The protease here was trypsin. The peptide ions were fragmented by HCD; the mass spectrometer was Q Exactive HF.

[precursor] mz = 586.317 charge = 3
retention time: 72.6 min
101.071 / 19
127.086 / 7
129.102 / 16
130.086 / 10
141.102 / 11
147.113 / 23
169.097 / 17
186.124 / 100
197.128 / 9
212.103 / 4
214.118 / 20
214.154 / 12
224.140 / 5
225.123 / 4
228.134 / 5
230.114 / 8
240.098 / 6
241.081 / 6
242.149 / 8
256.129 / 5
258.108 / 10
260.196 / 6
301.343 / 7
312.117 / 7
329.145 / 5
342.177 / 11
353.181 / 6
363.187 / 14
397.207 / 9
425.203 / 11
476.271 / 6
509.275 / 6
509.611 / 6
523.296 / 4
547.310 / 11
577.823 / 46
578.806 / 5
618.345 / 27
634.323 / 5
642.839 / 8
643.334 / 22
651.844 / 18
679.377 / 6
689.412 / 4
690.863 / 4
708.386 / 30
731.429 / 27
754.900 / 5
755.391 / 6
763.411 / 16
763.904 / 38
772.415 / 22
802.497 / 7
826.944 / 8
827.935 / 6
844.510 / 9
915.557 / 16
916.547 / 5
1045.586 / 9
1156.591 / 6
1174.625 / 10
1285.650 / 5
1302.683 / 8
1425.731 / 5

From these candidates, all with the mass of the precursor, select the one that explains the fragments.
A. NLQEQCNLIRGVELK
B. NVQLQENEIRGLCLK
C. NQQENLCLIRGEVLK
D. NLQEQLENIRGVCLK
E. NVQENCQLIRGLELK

The answer is B.

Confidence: 0.99
Fragment assignments:
147.11 → y1+
260.20 → y2+
689.41 → y6+
802.50 → y7+
1045.59 → y9+
523.30 → y9++
1174.63 → y10+
1302.68 → y11+
651.84 → y11++
708.39 → y12++
772.42 → y13++
214.12 → b2+
342.18 → b3+
129.10 → y1-H2O+
130.09 → y1-NH3+
578.81 → y10-H2O++
1285.65 → y11-NH3+
642.84 → y11-H2O++
643.33 → y11-NH3++
763.41 → y13-H2O++
763.90 → y13-NH3++
186.12 → a2+
214.15 → int(QL-CO)
228.13 → int(VQ)
242.15 → int(QL)
101.07 → imm Q
Probably co-isolated: QEALLAAISEK/2 at m/z 586.83, with b2+ 258.11, b3+ 329.15, y3+ 363.19, y4+ 476.27, y5+ 547.31, y6+ 618.35, y7+ 731.43, y8+ 844.51